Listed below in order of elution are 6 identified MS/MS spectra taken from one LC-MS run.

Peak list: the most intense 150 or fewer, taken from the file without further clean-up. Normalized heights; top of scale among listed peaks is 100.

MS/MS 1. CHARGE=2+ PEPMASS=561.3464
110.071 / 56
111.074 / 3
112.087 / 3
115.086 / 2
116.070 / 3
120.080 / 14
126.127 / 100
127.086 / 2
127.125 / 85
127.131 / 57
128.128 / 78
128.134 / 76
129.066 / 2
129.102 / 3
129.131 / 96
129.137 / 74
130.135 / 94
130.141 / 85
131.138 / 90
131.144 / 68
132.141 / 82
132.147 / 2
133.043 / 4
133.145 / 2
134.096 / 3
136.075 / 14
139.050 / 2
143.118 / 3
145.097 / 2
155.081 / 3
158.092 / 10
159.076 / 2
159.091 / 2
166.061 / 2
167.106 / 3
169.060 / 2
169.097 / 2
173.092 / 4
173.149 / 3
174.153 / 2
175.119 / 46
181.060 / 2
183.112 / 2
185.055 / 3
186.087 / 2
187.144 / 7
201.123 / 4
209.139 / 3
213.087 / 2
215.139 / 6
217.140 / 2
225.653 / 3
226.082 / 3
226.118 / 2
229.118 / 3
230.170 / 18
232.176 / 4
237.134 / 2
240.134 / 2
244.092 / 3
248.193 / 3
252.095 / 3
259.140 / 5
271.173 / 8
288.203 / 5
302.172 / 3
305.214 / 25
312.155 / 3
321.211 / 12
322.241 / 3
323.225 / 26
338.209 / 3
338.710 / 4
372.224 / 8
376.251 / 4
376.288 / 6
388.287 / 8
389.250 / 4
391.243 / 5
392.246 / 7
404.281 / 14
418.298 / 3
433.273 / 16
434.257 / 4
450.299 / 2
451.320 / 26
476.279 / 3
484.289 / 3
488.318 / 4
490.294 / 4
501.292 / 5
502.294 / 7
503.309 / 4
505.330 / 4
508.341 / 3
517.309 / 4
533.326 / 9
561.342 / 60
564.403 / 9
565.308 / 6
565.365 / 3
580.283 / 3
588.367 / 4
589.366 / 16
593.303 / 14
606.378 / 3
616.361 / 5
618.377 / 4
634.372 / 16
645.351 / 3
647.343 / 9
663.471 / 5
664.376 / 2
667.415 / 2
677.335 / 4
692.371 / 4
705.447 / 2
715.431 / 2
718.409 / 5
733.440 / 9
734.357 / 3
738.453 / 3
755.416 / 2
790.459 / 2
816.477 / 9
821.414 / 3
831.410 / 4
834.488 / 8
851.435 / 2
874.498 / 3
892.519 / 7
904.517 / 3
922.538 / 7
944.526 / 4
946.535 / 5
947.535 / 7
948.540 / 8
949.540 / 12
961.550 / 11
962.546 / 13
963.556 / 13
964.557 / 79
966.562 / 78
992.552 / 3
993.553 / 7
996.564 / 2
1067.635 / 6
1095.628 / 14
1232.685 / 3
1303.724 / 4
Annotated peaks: 112.09: immonium R-NH3, 126.13: reporter ion, 127.13: reporter ion, 127.13: reporter ion, 128.13: reporter ion, 128.13: reporter ion, 129.13: reporter ion, 129.14: reporter ion, 130.14: reporter ion, 130.14: reporter ion, 131.14: reporter ion, 131.14: reporter ion, 132.14: reporter ion, 132.15: reporter ion, 133.15: reporter ion, 158.09: y(1)-NH3, 175.12: y(1), 271.17: y(2)-NH3, 288.20: y(2), 302.17: int. TVT, 305.21: cleaved tag, 372.22: y(3)-NH3, 376.29: a(1), 389.25: y(3), 404.28: b(1), 488.32: y(4), 505.33: a(2), 533.33: b(2), 561.34: prec^2, 589.37: y(5), 606.38: a(3), 616.36: b(3)-H2O, 634.37: b(3), 705.45: a(4), 715.43: b(4)-H2O, 718.41: y(6), 733.44: b(4), 816.48: b(5)-H2O, 834.49: b(5)
Candidates:
1. (tmtpro)-VETVTIR: 99%

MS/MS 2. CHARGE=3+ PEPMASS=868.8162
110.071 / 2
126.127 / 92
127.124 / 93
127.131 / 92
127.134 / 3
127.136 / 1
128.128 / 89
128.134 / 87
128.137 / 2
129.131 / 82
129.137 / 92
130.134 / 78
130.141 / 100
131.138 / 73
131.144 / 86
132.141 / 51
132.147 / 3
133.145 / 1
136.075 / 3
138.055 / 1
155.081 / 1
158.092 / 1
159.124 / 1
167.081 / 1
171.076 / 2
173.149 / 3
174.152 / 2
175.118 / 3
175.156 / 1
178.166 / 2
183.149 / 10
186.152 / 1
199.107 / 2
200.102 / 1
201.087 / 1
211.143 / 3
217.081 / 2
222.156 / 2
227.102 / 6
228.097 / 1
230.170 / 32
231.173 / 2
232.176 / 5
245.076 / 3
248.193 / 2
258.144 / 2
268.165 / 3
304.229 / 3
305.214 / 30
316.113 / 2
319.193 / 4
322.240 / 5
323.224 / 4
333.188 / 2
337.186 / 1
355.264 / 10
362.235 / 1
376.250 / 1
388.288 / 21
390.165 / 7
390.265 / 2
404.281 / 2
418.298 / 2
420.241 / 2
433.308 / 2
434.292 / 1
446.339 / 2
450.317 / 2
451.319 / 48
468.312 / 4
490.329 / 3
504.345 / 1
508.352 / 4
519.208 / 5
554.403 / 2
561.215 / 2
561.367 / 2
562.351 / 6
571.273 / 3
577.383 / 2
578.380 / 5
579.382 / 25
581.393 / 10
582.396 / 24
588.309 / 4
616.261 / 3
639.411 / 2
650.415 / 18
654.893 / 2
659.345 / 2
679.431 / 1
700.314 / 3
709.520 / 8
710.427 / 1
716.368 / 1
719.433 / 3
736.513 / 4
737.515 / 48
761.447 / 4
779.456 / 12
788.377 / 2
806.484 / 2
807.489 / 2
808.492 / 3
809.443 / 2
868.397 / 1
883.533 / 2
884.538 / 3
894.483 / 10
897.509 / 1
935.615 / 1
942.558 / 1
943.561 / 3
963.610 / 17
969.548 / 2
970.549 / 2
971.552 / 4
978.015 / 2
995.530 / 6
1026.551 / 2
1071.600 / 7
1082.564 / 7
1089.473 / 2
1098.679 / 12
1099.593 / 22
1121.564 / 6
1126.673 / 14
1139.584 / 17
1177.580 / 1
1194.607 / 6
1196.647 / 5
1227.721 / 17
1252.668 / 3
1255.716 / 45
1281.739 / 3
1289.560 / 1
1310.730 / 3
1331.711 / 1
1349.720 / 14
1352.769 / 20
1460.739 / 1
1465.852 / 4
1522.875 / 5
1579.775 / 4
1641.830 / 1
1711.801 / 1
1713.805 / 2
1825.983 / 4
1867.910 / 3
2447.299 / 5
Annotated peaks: 126.13: reporter ion, 127.12: reporter ion, 127.13: reporter ion, 127.13: reporter ion, 127.14: reporter ion, 128.13: reporter ion, 128.13: reporter ion, 128.14: reporter ion, 129.13: reporter ion, 129.14: reporter ion, 130.13: reporter ion, 130.14: reporter ion, 131.14: reporter ion, 131.14: reporter ion, 132.14: reporter ion, 132.15: reporter ion, 133.15: reporter ion, 136.08: immonium Y, 183.15: int. PI-CO, 199.11: int. PE-CO, 200.10: int. AQ, 201.09: int. EA, 211.14: int. PI, 217.08: int. TD, 227.10: int. PE, 245.08: int. DE, 258.14: int. IGS, 268.17: int. PIG, 305.21: cleaved tag, 316.11: int. DEA, 390.17: int. PEY, 433.31: y(1)-H2O, 434.29: y(1)-NH3, 451.32: y(1), 519.21: int. PEYE, 561.37: y(2)-H2O, 562.35: y(2)-NH3, 571.27: int. PIGSTD, 579.38: y(2), 616.26: int. PEYEP, 650.42: y(3), 709.52: a(1), 737.52: b(1), 761.45: y(4)-H2O, 779.46: y(4), 894.48: y(5), 935.62: a(3), 963.61: b(3), 978.02: b(12)^2, 995.53: y(6), 1082.56: y(7), 1098.68: a(4), 1121.56: y(8)-H2O, 1126.67: b(4), 1139.58: y(8), 1227.72: a(5), 1252.67: y(9), 1255.72: b(5), 1331.71: y(10)-H2O, 1349.72: y(10), 1352.77: b(6), 1465.85: b(7), 1522.88: b(8), 1641.83: y(12), 1825.98: b(11), 1867.91: y(14)
Candidates:
1. (tmtpro)-K(tmtpro)PEYEPIGSTDEAQK(tmtpro): 99%

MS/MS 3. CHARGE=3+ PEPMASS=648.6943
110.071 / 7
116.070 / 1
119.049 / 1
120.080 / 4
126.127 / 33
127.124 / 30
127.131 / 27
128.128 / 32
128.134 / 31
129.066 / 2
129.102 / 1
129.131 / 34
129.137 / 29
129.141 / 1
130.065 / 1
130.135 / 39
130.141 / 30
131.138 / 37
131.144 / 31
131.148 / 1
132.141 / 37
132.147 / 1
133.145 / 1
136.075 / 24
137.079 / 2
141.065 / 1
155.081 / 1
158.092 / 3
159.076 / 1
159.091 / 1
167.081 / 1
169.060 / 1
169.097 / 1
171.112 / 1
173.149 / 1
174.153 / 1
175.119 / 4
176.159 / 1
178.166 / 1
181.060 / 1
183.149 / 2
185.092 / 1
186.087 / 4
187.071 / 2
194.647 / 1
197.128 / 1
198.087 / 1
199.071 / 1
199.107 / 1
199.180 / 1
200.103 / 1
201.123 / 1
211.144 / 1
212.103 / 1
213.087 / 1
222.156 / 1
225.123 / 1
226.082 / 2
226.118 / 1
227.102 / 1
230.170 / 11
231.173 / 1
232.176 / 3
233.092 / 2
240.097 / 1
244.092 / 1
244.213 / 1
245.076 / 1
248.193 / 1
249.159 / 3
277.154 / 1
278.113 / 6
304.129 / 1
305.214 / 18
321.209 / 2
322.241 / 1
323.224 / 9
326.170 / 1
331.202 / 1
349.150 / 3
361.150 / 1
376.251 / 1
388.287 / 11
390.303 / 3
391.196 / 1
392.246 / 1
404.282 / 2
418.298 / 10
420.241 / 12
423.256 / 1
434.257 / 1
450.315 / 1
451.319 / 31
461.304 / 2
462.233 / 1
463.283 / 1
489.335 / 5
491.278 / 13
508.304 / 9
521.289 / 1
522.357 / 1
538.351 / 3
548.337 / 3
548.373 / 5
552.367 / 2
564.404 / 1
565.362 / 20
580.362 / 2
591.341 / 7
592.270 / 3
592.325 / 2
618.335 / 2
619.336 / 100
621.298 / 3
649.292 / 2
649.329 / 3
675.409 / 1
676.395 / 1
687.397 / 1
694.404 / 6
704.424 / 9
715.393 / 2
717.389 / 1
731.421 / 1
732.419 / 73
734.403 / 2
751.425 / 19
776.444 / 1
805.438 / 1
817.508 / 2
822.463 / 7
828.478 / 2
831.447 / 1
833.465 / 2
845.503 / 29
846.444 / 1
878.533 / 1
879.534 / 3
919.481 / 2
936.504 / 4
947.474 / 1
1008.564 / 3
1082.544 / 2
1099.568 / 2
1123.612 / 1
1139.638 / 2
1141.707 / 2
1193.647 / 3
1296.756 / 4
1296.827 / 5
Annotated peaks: 126.13: reporter ion, 127.12: reporter ion, 127.13: reporter ion, 128.13: reporter ion, 128.13: reporter ion, 129.07: int. AG, 129.13: reporter ion, 129.14: reporter ion, 129.14: reporter ion, 130.14: reporter ion, 130.14: reporter ion, 131.14: reporter ion, 131.14: reporter ion, 131.15: reporter ion, 132.14: reporter ion, 132.15: reporter ion, 133.15: reporter ion, 136.08: immonium Y, 137.08: immonium Y+i, 158.09: int. NA-CO, 159.08: int. GE-CO, 169.06: int. GE-H2O, 186.09: int. NA, 187.07: int. GE, 200.10: int. AQ, 226.08: int. EN-H2O, 244.09: int. EN, 249.16: int. LY-CO, 277.15: int. LY, 278.11: int. YN, 305.21: cleaved tag, 349.15: int. YNA, 391.20: int. LYN, 392.25: a(1), 420.24: b(1), 451.32: y(1), 462.23: int. LYNA, 463.28: a(2), 491.28: b(2), 548.34: y(2)-NH3, 565.36: y(2), 591.34: a(3), 619.34: b(3), 676.40: y(3)-H2O, 694.40: y(3), 704.42: a(4), 715.39: b(4)-NH3, 732.42: b(4), 734.40: y(4)-NH3, 751.43: y(4), 805.44: y(5)-NH3, 817.51: a(5), 822.46: y(5), 828.48: b(5)-NH3, 845.50: b(5), 919.48: y(6)-NH3, 936.50: y(6), 1008.56: b(6), 1082.54: y(7)-NH3, 1099.57: y(7), 1193.65: b(8)
Candidates:
1. (tmtpro)-DAQILYNAGENK(tmtpro): 99%

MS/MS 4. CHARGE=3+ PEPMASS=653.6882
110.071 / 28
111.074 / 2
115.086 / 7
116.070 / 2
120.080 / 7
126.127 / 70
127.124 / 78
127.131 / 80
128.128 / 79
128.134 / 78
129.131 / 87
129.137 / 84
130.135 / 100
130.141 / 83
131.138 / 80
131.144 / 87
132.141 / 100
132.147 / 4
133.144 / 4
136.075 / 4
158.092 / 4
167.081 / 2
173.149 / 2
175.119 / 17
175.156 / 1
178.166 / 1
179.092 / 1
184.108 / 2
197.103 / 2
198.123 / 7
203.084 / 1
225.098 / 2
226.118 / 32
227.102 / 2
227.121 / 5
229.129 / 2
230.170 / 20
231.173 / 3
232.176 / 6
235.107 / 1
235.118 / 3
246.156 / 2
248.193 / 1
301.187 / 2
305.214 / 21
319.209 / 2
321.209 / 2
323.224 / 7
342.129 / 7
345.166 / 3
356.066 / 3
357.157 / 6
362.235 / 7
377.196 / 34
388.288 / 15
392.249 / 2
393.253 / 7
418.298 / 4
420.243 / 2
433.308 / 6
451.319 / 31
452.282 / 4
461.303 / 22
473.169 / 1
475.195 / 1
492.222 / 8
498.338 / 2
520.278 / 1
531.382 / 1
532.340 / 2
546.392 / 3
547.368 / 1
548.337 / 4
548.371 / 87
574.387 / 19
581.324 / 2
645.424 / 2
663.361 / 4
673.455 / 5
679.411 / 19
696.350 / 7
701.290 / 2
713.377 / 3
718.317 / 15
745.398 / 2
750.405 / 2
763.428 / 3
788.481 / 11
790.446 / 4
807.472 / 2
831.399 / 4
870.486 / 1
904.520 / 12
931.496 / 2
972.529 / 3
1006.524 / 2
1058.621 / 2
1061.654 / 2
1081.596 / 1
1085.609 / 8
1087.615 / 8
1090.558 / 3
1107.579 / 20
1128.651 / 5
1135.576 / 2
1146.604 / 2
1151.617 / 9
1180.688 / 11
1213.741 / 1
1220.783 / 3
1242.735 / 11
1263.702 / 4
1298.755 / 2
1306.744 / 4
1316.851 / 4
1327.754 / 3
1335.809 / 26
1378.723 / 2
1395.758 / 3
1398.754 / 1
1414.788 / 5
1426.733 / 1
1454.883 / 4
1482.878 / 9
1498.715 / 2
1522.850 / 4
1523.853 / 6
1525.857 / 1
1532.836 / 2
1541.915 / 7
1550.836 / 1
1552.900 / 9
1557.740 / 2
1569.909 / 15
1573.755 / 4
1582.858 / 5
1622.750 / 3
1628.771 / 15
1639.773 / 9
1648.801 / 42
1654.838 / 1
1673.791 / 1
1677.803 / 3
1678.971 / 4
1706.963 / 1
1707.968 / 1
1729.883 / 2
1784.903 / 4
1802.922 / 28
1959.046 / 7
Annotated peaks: 120.08: immonium F, 126.13: reporter ion, 127.12: reporter ion, 127.13: reporter ion, 128.13: reporter ion, 128.13: reporter ion, 129.13: reporter ion, 129.14: reporter ion, 130.14: reporter ion, 130.14: reporter ion, 131.14: reporter ion, 131.14: reporter ion, 132.14: reporter ion, 132.15: reporter ion, 133.14: reporter ion, 158.09: y(1)-NH3, 175.12: y(1), 229.13: y(2)-NH3, 246.16: y(2), 305.21: cleaved tag, 377.20: y(3), 452.28: b(1), 475.20: y(4)-NH3, 492.22: y(4), 581.32: b(2), 696.35: b(3), 701.29: y(6)-NH3, 718.32: y(6), 831.40: y(7), 1128.65: b(4), 1263.70: y(8), 1378.72: y(9), 1582.86: b(8), 1959.05: prec
Candidates:
1. (tmtpro)-FEDK(tmtpro)LPEDMAR: 90%
Likely co-fragmented peptide: (tmtpro)-GVIVDK(tmtpro)DFSHPQMPK(tmtpro)/4 at m/z 653.38, with 451.32: y(1), 461.30: b(2), 548.37: y(2), 574.39: b(3), 673.46: b(4), 679.41: y(3), 788.48: b(5), 807.47: y(4), 904.52: y(5), 1220.78: b(6), 1335.81: b(7), 1482.88: b(8), 1569.91: b(9), 1706.96: b(10)

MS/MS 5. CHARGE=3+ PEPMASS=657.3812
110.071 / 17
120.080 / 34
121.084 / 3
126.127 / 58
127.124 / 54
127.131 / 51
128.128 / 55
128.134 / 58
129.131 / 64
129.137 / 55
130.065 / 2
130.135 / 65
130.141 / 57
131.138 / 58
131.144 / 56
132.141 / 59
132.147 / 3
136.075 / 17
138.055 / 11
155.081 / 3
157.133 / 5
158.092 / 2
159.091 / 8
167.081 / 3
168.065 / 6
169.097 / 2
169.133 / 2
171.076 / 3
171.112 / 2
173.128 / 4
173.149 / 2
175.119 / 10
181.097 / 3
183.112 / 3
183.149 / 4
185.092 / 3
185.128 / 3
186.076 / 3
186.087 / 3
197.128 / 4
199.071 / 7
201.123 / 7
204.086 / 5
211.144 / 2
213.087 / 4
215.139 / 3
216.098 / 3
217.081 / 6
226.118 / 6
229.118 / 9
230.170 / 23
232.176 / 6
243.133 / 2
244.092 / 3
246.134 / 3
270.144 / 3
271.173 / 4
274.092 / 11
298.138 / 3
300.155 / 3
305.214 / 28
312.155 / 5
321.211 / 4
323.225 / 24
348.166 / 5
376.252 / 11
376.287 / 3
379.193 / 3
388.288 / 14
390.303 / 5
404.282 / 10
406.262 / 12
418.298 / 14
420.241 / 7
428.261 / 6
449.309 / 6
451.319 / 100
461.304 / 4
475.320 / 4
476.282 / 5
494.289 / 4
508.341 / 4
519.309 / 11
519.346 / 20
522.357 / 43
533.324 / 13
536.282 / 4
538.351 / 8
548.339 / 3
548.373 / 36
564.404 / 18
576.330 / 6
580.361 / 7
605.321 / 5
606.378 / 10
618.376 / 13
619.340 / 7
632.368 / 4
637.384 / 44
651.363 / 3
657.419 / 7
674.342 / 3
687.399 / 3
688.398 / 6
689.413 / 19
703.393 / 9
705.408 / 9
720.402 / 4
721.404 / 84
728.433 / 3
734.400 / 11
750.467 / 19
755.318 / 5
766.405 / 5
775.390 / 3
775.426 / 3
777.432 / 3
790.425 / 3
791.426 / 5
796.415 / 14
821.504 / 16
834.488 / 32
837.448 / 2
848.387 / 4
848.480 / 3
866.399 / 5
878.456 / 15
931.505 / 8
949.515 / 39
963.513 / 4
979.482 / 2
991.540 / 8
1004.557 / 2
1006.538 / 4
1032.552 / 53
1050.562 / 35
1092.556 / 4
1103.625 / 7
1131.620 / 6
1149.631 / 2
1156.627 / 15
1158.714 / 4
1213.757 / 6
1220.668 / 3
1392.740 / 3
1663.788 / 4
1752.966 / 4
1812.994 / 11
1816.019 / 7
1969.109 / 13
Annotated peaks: 126.13: reporter ion, 127.12: reporter ion, 127.13: reporter ion, 128.13: reporter ion, 128.13: reporter ion, 129.13: reporter ion, 129.14: reporter ion, 130.14: reporter ion, 130.14: reporter ion, 131.14: reporter ion, 131.14: reporter ion, 132.14: reporter ion, 132.15: reporter ion, 157.13: int. AL-CO, 171.11: int. VA, 173.13: int. LS-CO, 183.11: int. LS-H2O, 185.13: int. AL, 199.07: int. DT-H2O, 201.12: int. LS, 217.08: int. DT, 229.12: int. DL, 300.16: int. ALD, 305.21: cleaved tag, 406.26: b(1), 451.32: y(1), 519.35: b(2), 522.36: y(2), 606.38: b(3), 637.38: y(3), 703.39: b(4)-H2O, 721.40: b(4), 750.47: y(4), 821.50: y(5), 834.49: b(5), 931.51: b(6)-H2O, 949.52: b(6), 1032.55: b(7)-H2O, 1050.56: b(7), 1131.62: b(8)-H2O, 1149.63: b(8), 1220.67: b(9)
Candidates:
1. (tmtpro)-TLSDLDTVALDAK(tmtpro): 99%

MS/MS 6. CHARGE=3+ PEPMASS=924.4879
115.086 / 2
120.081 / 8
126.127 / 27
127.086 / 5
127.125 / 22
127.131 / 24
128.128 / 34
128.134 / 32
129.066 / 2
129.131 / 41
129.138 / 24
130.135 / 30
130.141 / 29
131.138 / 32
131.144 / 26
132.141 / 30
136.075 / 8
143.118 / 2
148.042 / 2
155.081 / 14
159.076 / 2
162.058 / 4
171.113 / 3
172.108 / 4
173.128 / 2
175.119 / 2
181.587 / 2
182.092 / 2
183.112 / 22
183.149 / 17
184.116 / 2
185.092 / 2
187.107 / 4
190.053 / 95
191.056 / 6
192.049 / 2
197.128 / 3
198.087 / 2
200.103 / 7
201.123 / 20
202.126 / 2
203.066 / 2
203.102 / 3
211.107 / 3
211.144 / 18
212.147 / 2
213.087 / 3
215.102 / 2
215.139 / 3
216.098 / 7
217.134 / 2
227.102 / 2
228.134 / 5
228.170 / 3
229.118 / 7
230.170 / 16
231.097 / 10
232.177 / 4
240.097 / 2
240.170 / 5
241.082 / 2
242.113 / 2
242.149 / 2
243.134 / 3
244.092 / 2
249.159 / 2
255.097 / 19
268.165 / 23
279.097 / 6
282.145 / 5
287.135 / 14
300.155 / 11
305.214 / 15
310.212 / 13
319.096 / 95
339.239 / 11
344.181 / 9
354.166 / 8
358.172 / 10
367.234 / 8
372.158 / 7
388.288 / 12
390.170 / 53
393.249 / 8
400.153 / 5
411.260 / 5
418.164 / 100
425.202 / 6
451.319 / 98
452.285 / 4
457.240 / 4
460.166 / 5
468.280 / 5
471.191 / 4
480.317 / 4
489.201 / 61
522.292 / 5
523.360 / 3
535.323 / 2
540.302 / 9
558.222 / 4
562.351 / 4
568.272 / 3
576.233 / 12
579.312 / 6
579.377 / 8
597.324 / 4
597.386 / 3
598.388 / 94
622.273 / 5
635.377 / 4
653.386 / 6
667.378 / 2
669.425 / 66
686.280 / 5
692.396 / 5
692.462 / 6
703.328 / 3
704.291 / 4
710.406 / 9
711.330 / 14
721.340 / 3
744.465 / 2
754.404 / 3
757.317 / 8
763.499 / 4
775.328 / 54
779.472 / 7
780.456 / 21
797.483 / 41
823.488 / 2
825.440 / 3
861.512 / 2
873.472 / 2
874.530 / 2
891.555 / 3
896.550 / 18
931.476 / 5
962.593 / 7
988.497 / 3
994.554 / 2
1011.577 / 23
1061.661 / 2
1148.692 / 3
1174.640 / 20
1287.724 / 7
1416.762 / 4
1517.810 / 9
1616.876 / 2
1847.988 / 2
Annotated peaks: 120.08: immonium F, 126.13: reporter ion, 127.09: int. GP-CO, 127.13: reporter ion, 127.13: reporter ion, 128.13: reporter ion, 128.13: reporter ion, 129.13: reporter ion, 129.14: reporter ion, 130.14: reporter ion, 130.14: reporter ion, 131.14: reporter ion, 131.14: reporter ion, 132.14: reporter ion, 136.08: immonium Y, 143.12: int. VA-CO, 155.08: int. GP, 159.08: int. AS, 162.06: a(1), 171.11: int. VA, 172.11: int. QA-CO, 173.13: int. VT-CO, 183.11: int. VT-H2O, 183.15: int. PL-CO, 184.12: int. VT-H2O+i, 187.11: int. DV-CO, 190.05: b(1), 191.06: b(1)+i, 198.09: int. SQ-H2O, 200.10: int. QA, 201.12: int. VT, 202.13: int. VT+i, 203.10: int. TE-CO, 211.11: int. EV-H2O, 211.14: int. PL, 212.15: int. PL+i, 213.09: int. TE-H2O, 215.10: int. DV, 215.14: int. EL-CO, 216.10: int. SQ, 228.13: int. VQ, 229.12: int. EV, 231.10: int. TE, 242.15: int. ALG, 243.13: int. EL, 255.10: b(2)-CH4SO, 268.17: int. LGP, 279.10: int. YD, 282.15: int. EVA-H2O, 287.14: int. ASQ, 300.16: int. EVA, 305.21: cleaved tag, 310.21: int. PLV, 319.10: b(2), 344.18: int. TEL, 354.17: b(3)-CH4SO, 358.17: int. ASQA, 367.23: int. GPLV, 390.17: a(3), 400.15: b(3)-H2O, 411.26: int. PLVT, 418.16: b(3), 425.20: b(4)-CH4SO, 451.32: y(1), 471.19: b(4)-H2O, 489.20: b(4), 540.30: int. PLVTE, 558.22: b(5)-H2O, 576.23: b(5), 579.31: y(7)-NH3^2, 598.39: y(2), 653.39: int. PLVTEL, 669.43: y(3), 686.28: b(6)-H2O, 704.29: b(6), 711.33: b(7)-CH4SO, 757.32: b(7)-H2O, 775.33: b(7), 779.47: y(4)-H2O, 780.46: y(4)-NH3, 797.48: y(4), 896.55: y(5), 994.55: y(6)-NH3, 1011.58: y(6), 1174.64: y(7), 1287.72: y(8), 1416.76: y(9), 1517.81: y(10), 1616.88: y(11)
Candidates:
1. (ac)-M(ox)EVASQALGPLVTELYDVQAFK(tmtpro): 99%

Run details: The sample material stems from Mus musculus. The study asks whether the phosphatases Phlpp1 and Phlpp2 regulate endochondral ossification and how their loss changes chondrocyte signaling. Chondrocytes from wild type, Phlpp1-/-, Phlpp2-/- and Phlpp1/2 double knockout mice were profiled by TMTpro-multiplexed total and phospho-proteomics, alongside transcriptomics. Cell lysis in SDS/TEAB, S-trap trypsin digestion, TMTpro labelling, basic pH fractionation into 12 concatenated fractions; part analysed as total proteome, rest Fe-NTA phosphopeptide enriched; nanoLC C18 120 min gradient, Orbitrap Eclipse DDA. Recorded for this sample: material: chondrocytes; extract: total protein (unenriched); fraction: 01. The protein sample was treated with trypsin for digestion.